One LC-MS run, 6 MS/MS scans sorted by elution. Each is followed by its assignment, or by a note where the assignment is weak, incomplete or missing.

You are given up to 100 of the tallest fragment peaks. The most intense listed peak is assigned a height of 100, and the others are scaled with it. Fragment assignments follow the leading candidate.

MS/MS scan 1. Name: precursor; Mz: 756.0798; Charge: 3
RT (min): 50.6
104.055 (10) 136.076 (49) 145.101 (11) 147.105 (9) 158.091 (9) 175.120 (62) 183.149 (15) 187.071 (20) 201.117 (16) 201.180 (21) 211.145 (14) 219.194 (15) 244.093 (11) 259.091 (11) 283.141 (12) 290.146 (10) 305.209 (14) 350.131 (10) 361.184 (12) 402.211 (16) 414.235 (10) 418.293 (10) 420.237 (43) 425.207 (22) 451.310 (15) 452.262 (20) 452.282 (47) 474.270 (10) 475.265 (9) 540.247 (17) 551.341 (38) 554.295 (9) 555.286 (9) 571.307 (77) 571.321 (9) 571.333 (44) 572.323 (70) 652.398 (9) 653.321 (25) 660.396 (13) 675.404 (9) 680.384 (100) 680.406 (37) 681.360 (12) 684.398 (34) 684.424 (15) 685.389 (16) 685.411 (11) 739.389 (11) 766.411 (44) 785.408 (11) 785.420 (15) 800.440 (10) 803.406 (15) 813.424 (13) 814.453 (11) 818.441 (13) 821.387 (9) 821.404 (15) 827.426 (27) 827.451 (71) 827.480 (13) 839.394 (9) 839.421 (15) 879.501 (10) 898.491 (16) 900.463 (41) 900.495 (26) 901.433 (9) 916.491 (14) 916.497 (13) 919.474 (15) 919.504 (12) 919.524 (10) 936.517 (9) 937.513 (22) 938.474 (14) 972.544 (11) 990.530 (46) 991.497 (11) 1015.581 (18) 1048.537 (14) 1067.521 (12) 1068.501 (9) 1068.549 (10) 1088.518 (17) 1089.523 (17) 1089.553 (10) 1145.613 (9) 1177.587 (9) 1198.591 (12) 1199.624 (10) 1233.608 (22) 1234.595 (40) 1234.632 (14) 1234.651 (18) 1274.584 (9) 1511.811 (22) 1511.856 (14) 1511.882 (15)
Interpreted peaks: y1 +R at 175.120; y6 at 660.396; y8 +GT at 818.441; y9 +T at 919.504; y10 +A at 990.530; b1 +[+304.2054]-D at 420.237; b5 at 803.406; b6 +I at 916.497; b7 +V at 1015.581; y1-NH3 at 158.091; y3-NH3 at 402.211; y8-H2O at 800.440; y10-H2O at 972.544; y12-NH3 at 1233.608; b5-H2O at 785.408; b6-H2O at 898.491; M immonium at 104.055; cleaved tag at 305.209
Leading candidate: [+304.2054]-DPNATIVM[+15.9949]LATGTGIAPFR with an M+1 precursor 90%
PTMs: an iTRAQ 8-plex tag on the N-terminus and oxidation on M8
Matched intensity: 18%

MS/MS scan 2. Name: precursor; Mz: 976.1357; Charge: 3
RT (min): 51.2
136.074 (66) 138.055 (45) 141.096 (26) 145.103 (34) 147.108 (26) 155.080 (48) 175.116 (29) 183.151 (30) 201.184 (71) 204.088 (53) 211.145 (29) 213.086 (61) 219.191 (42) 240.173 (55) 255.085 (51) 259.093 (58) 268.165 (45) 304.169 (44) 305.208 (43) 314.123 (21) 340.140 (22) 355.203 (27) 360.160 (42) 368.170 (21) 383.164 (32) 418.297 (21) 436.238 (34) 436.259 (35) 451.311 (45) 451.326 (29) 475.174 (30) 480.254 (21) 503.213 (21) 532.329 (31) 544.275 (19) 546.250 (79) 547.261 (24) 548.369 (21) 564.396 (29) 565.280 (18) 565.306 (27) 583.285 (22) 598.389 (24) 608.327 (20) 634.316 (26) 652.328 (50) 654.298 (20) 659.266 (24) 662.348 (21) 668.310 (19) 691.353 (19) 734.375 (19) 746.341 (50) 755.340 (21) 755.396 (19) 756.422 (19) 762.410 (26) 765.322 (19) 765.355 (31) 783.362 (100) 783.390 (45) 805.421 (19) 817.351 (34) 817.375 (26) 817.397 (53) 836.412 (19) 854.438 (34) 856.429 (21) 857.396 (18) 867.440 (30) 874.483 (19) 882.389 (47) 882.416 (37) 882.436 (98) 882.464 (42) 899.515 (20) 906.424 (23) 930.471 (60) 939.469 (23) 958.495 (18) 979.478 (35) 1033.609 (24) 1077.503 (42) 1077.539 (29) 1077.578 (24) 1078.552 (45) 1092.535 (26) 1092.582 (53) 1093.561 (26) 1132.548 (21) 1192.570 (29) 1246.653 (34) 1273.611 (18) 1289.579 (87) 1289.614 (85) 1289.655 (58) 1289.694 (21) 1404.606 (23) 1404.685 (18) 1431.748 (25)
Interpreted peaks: y1 +R at 175.116; y6 at 746.341; y7 +A at 817.375; y8 +I at 930.471; y9 +F at 1077.539; y10 +D at 1192.570; y11 +P at 1289.614; b1 +[+304.2054]-M at 436.259; b2 +E at 565.306; b3 +S at 652.328; b4 +M at 783.362; b5 +V at 882.436; b6 +P at 979.478; b7 +L at 1092.582; b9 +PG at 1246.653; b3-H2O at 634.316; b4-H2O at 765.355; a5 at 854.438; internal-LPG at 268.165; internal-PDFIA at 544.275; Y immonium at 136.074
Leading candidate: [+304.2054]-MESMVPLPGIYDPDFIAANQEER 99%
PTMs: an iTRAQ 8-plex tag on the N-terminus
Matched intensity: 28%

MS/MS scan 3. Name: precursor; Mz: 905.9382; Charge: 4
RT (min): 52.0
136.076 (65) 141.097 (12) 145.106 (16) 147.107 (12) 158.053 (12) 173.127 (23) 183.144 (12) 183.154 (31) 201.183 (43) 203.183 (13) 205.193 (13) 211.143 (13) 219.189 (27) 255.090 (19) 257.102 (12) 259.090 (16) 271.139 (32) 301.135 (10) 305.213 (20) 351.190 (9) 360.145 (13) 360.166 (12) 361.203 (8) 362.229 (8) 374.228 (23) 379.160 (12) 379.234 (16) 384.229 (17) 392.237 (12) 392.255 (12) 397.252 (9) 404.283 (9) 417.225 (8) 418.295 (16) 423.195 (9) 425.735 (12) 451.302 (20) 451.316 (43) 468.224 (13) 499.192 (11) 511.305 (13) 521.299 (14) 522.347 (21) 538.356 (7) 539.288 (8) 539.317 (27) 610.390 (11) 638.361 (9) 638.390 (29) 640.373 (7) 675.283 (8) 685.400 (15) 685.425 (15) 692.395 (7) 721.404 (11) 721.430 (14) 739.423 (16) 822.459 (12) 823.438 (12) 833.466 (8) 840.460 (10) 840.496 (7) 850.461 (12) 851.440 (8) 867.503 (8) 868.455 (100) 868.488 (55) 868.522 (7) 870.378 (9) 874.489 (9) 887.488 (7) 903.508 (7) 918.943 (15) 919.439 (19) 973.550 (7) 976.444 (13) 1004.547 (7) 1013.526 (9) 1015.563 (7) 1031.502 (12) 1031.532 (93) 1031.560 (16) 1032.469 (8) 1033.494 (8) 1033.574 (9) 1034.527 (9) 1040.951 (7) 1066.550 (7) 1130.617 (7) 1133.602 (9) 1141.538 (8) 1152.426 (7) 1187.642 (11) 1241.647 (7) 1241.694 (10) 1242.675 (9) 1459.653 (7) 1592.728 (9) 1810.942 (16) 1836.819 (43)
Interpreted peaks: y1 +K[+304.2054] at 451.316; y2 +A at 522.347; y3 +Y at 685.425; y10 at 1592.728; y12 +PF at 1836.819; y12^2+ at 918.943; y13^2+ +D at 976.444; y14^2+ +E at 1040.951; b2 +[+304.2054]-SF at 539.317; b3 +V at 638.390; b4 +T at 739.423; b5 +E at 868.488; b6 +Y at 1031.532; b8 +PI at 1241.694; y14-NH3^2+ at 1032.469; b2-H2O at 521.299; b4-H2O at 721.430; b5-H2O at 850.461; b6-H2O at 1013.526; b22-H2O^2+ at 1459.653; a3 at 610.390; Y immonium at 136.076; cleaved tag at 305.213; y12^2+ M+1 at 919.439
Leading candidate: [+304.2054]-SFVTEYPIVSIEDPFD[-18.0106]QDDWEHYAK[+304.2054] 25% or [+304.2054]-SFVTEYPIVSIEDPFDQD[-18.0106]DWEHYAK[+304.2054] 25% or [+304.2054]-SFVTEYPIVSIEDPFDQDD[-18.0106]WEHYAK[+304.2054] 25%
Too few site-determining ions to place the modification firmly.

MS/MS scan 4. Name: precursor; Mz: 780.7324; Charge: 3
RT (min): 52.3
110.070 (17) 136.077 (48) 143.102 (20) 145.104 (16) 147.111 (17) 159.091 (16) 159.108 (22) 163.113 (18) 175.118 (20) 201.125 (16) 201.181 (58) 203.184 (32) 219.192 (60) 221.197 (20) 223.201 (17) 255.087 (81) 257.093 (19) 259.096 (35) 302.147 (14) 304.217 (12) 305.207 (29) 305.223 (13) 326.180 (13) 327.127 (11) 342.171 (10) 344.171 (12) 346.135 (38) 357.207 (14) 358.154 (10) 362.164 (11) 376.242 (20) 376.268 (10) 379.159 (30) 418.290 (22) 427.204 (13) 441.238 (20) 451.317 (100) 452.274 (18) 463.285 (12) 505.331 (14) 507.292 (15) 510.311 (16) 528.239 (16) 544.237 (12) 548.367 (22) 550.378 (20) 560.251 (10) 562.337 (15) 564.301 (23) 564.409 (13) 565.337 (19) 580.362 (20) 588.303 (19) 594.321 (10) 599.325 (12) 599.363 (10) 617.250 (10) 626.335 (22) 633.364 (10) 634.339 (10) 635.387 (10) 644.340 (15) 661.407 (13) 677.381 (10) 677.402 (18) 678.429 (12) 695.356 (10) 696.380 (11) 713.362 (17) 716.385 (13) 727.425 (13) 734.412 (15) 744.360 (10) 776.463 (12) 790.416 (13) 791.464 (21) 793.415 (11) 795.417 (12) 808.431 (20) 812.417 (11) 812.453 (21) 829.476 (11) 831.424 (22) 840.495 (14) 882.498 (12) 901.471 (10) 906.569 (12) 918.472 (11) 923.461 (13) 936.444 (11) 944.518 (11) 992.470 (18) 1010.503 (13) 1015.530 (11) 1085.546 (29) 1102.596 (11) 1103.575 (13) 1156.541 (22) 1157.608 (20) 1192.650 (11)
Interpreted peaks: y1 +K[+304.2054] at 451.317; y2 +E at 580.362; y3 +F at 727.425; b1 +[+304.2054]-A at 376.242; b2 +M at 507.292; b3 +G at 564.301; b4 +I at 677.402; b5 +M at 808.431; b6 +N[+0.9840] at 923.461; b7 +S at 1010.503; b5-H2O at 790.416; b7-H2O at 992.470
Leading candidate: [+304.2054]-AMGIMN[+0.9840]SFIN[+0.9840]DIFEK[+304.2054] 80% or [+304.2054]-AMGIMN[+0.9840]SFINDIFEK[+304.2054] with an M+1 precursor 20%
The extra dalton could be deamidation or an isotope peak.

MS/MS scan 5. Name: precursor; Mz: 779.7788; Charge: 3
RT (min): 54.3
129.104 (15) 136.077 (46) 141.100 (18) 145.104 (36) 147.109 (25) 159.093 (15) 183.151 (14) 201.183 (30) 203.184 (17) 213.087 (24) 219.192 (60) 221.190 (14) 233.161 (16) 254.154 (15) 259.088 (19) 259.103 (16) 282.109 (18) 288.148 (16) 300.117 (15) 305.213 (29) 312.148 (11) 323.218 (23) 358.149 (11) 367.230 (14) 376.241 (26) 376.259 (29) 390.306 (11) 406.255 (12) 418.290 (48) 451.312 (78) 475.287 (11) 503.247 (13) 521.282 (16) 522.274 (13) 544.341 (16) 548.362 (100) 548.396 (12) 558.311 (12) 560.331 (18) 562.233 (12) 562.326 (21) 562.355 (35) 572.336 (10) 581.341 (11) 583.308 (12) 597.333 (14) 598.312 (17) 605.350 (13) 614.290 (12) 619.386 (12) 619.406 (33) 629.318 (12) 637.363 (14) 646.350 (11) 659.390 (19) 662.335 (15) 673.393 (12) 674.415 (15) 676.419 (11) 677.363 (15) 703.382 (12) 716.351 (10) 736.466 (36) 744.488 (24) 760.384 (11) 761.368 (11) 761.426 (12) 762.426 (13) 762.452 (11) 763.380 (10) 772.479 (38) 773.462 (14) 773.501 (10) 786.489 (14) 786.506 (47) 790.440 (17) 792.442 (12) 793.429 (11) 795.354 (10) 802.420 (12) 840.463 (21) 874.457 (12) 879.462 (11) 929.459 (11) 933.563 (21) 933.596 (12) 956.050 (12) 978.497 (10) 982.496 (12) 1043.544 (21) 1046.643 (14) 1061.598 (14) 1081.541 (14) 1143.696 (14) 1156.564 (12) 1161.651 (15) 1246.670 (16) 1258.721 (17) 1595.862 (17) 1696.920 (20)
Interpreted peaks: y1 +K[+304.2054] at 451.312; y2 +P at 548.362; y3 +A at 619.406; y9^2+ at 646.350; b1 +[+304.2054]-A at 376.241; b3 +PS at 560.331; b5 +II at 786.506; b6 +F at 933.563; b7 +I at 1046.643; b8 +D at 1161.651
Leading candidate: [+304.2054]-APSIIFIDEIDSIAPK[+304.2054] 85%
PTMs: an iTRAQ 8-plex tag on the N-terminus and an iTRAQ 8-plex tag on K16
Matched intensity: 19%

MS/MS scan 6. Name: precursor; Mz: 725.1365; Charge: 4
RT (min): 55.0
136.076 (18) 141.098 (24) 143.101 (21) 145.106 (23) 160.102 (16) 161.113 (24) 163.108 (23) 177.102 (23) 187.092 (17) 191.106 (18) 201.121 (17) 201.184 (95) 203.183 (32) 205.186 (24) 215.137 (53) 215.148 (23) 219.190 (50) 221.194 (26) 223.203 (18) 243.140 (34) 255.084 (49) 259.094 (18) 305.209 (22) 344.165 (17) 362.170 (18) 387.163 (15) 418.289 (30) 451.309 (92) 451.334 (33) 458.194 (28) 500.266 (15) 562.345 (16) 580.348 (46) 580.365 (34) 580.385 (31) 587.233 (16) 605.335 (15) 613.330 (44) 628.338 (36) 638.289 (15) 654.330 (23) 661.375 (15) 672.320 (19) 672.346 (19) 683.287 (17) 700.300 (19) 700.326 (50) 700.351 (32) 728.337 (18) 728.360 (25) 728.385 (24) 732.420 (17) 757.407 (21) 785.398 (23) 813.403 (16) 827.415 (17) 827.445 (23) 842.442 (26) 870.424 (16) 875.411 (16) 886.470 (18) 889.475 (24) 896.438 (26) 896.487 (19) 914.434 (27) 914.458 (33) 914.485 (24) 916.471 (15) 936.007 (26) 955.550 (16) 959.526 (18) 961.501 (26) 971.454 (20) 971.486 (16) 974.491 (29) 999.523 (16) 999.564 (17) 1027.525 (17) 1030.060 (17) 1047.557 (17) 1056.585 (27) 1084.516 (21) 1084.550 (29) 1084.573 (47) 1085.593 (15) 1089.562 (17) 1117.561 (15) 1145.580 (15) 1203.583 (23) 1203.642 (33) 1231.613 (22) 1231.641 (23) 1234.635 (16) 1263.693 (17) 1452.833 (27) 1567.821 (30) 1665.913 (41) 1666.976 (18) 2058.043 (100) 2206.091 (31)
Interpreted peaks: y1 +K[+304.2054] at 451.309; y2 +E at 580.365; y5 +DFI at 955.550; y9 at 1452.833; y12^3+ +FVD at 605.335; y13^2+ +G at 936.007; b6 at 700.326; b7 +I at 813.403; b8 +T at 914.458; b9 +L at 1027.525; b10 +G at 1084.573; b11 +F at 1231.641; b16^2+ at 914.485; b18 +DD at 2058.043; y2-H2O at 562.345; y8-H2O^2+ at 661.375; b6-NH3 at 683.287; b8-H2O at 896.438; b15-H2O^2+ at 827.445; a2 at 215.137; internal-FVD at 362.170; internal-RDD at 387.163; cleaved tag at 305.209
Leading candidate: LEGERDITLGFVDLLRDDFIEK[+304.2054] 99%
PTMs: an iTRAQ 8-plex tag on K22
Matched intensity: 28%

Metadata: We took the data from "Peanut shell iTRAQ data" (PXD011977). The sample derives from Arachis hypogaea. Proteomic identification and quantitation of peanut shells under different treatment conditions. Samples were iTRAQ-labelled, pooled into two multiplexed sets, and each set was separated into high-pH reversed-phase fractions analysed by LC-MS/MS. Experimental condition: run type: fraction series; material: shell; extract: high-pH reversed-phase peptide fraction; itraq channels: mixed treatment conditions. Proteolytic enzyme: trypsin. Instrument = TripleTOF 5600.